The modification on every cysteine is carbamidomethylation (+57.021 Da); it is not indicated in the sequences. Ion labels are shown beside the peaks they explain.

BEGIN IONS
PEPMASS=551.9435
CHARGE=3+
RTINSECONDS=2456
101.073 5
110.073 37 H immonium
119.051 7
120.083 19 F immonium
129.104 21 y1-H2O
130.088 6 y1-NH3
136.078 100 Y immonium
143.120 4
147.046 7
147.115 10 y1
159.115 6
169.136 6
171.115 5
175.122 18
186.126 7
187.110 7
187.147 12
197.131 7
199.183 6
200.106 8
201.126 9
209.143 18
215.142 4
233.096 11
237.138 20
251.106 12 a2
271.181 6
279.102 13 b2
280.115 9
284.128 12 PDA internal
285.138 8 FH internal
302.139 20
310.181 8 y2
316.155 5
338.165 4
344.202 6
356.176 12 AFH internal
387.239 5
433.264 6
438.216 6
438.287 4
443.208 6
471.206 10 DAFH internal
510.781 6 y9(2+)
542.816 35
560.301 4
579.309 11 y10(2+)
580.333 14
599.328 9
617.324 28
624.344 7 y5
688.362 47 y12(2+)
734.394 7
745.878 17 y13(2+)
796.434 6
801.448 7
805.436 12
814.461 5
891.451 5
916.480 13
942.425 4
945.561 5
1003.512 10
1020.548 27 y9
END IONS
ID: YDAFHPDALADKYK 99%
PTMs: none
Calculated monoisotopic mass: 1652.7835 Da
Explained intensity: 48%
Bonds covered: 7 of 13
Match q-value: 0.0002
Organism: Brochothrix thermosphacta
Residues whose order the peaks leave open: A3-F4, P6-L9, A10-K12

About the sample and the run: Digestion of the proteins employed trypsin. Data were collected with HCD fragmentation on Q Exactive HF-X.